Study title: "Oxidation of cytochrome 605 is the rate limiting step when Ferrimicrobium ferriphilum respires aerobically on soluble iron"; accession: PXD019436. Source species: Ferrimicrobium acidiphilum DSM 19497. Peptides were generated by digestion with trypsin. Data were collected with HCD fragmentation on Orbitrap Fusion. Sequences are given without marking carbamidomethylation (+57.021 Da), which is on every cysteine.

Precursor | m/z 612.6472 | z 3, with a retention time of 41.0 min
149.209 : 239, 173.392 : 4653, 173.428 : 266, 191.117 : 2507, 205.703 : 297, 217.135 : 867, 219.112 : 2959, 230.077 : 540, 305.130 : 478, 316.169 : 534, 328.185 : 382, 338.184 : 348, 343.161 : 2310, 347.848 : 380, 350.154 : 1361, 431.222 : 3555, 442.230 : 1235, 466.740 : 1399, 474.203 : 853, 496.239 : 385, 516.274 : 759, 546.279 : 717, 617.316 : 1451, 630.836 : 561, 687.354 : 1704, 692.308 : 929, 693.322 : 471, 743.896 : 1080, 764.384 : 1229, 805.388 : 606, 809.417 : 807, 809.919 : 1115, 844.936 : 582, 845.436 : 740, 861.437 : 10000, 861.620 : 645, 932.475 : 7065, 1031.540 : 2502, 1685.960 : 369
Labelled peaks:
y7+	861.437
y8+	932.475
y7++	431.222
b2+	219.112
a2+	191.117
y9+	1031.540
IND internal	343.161
y12++	687.354
y5+	617.316
y8++	466.740
b3+	350.154
NDLV internal	442.230
y6+	764.384
y14++ M+1	809.919
y13++	743.896
b6+	692.308
MIND internal	474.203
y14++	809.417
y9++	516.274
y15++ M+1	845.436
y4+	546.279
b7+	805.388
y15++	844.936
ND internal	230.077
AMI internal	316.169
DLV internal	328.185
y2+	338.184
Suggested sequence: FAMINDLVAPFAAHYR
Confidence: 99%
Also possible: none close
Modifications: none; Error: +0.5 ppm; Share of listed intensity explained: 84%; Bonds covered: 12 of 15; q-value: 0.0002; Protein: 2-succinyl-6-hydroxy-2, 4-cyclohexadiene-1-carboxylate synthase (menH, A0A0D8FRC3); Residues: 22-37; Measured neutral mass: 1834.920 Da; Order taken from the database: N5-D6, A13-H14, Y15-R16